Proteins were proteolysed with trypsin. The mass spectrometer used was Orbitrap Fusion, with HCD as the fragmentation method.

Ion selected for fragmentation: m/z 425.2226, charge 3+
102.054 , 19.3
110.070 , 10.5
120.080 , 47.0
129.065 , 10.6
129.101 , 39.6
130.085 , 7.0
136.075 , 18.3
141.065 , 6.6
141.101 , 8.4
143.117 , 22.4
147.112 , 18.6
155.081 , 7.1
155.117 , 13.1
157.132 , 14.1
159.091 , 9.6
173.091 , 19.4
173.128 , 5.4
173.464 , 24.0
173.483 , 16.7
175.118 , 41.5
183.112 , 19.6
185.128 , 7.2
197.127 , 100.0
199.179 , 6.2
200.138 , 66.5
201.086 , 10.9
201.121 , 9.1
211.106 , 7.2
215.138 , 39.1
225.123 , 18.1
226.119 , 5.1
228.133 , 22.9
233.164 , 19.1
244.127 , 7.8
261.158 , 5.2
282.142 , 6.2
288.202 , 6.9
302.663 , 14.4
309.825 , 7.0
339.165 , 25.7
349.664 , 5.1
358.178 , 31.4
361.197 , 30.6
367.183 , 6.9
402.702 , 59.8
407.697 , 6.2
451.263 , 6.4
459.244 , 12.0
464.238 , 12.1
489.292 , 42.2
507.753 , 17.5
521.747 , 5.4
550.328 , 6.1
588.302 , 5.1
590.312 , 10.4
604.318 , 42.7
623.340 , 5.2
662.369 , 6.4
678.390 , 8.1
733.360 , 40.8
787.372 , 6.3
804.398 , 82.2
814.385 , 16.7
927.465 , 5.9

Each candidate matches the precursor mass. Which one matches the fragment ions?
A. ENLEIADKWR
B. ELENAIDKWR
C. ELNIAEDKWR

ELNIAEDKWR, candidate C. Ion matches (b and y): 6 for A, 5 for B and 10 for C.

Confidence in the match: confident
Interpreted peaks: {"804.398": "y6", "200.138": "internal LN-CO", "402.702": "y6++", "604.318": "y4", "489.292": "y3", "175.118": "y1", "733.360": "y5", "215.138": "a2", "358.178": "y5-H2O++", "361.197": "y2", "339.165": "b3-H2O", "228.133": "internal LN", "173.091": "internal AE-CO", "102.054": "a1", "225.123": "b2-H2O", "507.753": "y8-NH3++", "302.663": "y4++", "157.132": "internal IA-CO", "459.244": "y7++", "201.086": "internal AE", "159.091": "immonium W", "244.127": "internal DK", "185.128": "internal IA", "367.183": "y5++", "787.372": "y6-NH3"}